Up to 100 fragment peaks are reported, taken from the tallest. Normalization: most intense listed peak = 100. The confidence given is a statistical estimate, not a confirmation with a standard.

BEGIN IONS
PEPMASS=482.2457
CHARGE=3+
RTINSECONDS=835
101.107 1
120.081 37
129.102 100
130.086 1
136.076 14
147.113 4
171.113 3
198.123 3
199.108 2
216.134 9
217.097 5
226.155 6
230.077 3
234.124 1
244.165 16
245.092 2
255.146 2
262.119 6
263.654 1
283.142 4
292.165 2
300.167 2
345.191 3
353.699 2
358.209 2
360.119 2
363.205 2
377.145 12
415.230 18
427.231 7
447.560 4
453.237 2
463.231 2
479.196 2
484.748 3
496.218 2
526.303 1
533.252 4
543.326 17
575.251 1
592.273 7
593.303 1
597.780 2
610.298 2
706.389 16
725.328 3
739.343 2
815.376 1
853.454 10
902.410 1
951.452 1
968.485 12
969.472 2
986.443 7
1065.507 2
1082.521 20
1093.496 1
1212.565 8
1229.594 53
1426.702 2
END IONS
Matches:
* SKFNDFYKGNPK (prob. 0.99)
Mods: none; Chemical formula: C67H97N17O19; Explained intensity: 90%; Stretches of unproven order: none
Fragment assignments: [(101.11, "imm K"), (120.08, "imm F"), (129.10, "y1-H2O"), (130.09, "y1-NH3"), (136.08, "imm Y"), (147.11, "y1"), (198.12, "b2-H2O"), (199.11, "b2-NH3"), (216.13, "b2"), (226.16, "y2-H2O"), (230.08, "int(ND)"), (234.12, "int(FN-CO)"), (244.17, "y2"), (262.12, "int(FN)"), (263.65, "y5-NH3++"), (292.17, "int(YK)"), (300.17, "int(KGN)"), (345.19, "b3-H2O"), (353.70, "y6++"), (358.21, "y3"), (363.21, "b3"), (377.15, "int(FND)"), (415.23, "y4"), (427.23, "y7++"), (453.24, "y11+++"), (463.23, "int(YKGN)"), (484.75, "y8++"), (526.30, "y5-NH3"), (533.25, "y9-NH3++"), (543.33, "y5"), (575.25, "b5-NH3"), (592.27, "b5"), (706.39, "y6"), (739.34, "b6"), (853.45, "y7"), (902.41, "b7"), (951.45, "y8-NH3"), (968.49, "y8"), (1065.51, "y9-NH3"), (1082.52, "y9"), (1212.57, "y10-NH3"), (1229.59, "y10")]

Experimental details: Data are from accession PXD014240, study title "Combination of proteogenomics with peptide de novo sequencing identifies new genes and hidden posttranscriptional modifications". Source species: Sordaria macrospora. Conditions of this sample: strain: R19027 (wild type); genotype: wild type; genome: PRJNA391581; material: mycelium; time: 7 days; medium: BMM liquid medium; method: trypsin digestion, pH 8. Proteins were cut into peptides with trypsin.